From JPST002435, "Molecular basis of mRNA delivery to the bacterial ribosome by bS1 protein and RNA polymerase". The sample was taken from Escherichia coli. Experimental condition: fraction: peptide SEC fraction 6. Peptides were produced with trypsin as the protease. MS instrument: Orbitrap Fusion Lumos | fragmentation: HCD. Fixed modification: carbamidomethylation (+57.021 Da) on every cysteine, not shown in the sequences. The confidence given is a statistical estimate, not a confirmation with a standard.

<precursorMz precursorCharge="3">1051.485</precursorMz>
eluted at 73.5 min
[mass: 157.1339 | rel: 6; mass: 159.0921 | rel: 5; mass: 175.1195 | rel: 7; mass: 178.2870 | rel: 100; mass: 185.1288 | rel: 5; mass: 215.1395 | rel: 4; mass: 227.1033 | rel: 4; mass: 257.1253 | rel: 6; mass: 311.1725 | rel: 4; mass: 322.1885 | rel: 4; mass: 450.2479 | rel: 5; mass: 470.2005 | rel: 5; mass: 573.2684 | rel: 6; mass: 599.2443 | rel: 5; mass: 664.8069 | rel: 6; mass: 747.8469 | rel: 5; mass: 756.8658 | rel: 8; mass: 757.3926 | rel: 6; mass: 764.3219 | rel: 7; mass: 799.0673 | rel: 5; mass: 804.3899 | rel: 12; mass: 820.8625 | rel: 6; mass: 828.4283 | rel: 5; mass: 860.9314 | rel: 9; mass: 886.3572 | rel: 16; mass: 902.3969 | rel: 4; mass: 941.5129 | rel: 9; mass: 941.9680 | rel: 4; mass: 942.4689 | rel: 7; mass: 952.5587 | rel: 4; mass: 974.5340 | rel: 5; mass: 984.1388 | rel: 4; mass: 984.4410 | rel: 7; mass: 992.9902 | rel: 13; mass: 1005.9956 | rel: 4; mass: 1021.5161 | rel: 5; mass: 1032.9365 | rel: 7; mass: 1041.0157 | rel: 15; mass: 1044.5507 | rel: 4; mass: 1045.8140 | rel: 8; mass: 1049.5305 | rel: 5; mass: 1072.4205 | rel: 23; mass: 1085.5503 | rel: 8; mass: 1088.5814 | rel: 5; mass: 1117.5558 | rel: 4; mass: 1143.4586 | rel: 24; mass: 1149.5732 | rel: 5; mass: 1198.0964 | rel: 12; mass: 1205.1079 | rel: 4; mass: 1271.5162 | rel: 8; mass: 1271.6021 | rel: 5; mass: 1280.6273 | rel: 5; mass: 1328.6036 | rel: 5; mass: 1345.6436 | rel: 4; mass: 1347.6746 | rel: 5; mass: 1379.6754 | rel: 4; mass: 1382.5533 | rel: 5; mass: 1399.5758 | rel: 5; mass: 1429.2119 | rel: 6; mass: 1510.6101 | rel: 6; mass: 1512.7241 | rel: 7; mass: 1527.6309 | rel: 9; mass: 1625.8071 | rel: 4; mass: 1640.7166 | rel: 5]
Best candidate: IAQMCLCEFCVDITSM(ox)KVAERTGSSDK
Match confidence: possible, 60%
Competing matches: something unlisted - possible, 40%
Neutral mass: 3151.433 Da
Annotation: 1527.6309 -> b12, 1045.8140 -> precursor-NH3 3+, 756.8658 -> y14 2+, 1512.7241 -> y14, 1510.6101 -> b12-NH3, 157.1339 -> a2, 185.1288 -> b2, 1049.5305 -> y10, 1640.7166 -> b13, 1625.8071 -> y15